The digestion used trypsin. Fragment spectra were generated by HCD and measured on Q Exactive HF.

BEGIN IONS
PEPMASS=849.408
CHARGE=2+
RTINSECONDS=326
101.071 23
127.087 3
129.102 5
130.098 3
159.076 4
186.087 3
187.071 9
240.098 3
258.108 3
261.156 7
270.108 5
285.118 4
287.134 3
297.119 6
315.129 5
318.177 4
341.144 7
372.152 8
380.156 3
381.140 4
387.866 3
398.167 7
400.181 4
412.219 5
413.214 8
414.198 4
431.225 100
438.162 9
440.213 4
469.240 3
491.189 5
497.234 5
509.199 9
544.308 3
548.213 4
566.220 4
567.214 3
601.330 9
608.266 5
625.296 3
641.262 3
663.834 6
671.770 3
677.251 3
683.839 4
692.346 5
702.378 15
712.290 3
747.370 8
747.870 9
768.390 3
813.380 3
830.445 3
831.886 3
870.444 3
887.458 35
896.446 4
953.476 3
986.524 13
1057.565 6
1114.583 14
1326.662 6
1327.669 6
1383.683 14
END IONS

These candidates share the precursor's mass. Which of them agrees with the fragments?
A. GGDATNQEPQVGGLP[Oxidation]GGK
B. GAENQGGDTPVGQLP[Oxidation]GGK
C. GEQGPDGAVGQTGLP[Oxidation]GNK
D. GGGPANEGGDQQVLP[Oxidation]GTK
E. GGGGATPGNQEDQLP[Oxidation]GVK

GEQGPDGAVGQTGLP[Oxidation]GNK (C). The counts of b and y ions that match are 3 for A, 5 for B, 19 for C, 0 for D and 0 for E.

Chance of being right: 0.90
Assigned peaks:
ion	m/z
immonium Q	101.071
y1-18	129.102
a2	159.076
internal QG	186.087
b2	187.071
internal EQ-18	240.098
internal EQ	258.108
y2	261.156
internal GPD	270.108
internal P[Oxidation]GN	285.118
a3	287.134
b3-18	297.119
b3	315.129
y3	318.177
internal PDGA	341.144
b4	372.152
internal QGPD	398.167
y4-18	413.214
y4-17	414.198
y4	431.225
internal PDGAV	440.213
internal PDGAVG	497.234
y5	544.308
b6-18	566.220
y6	601.330
y14(2+)	663.834
y15-17(2+)	683.839
y15(2+)	692.346
y7	702.378
b8	712.290
y16-18(2+)	747.370
y16-17(2+)	747.870
y8	830.445
y9	887.458
y10	986.524
y11	1057.565
y12	1114.583
y14	1326.662
y14 M+1	1327.669
y15	1383.683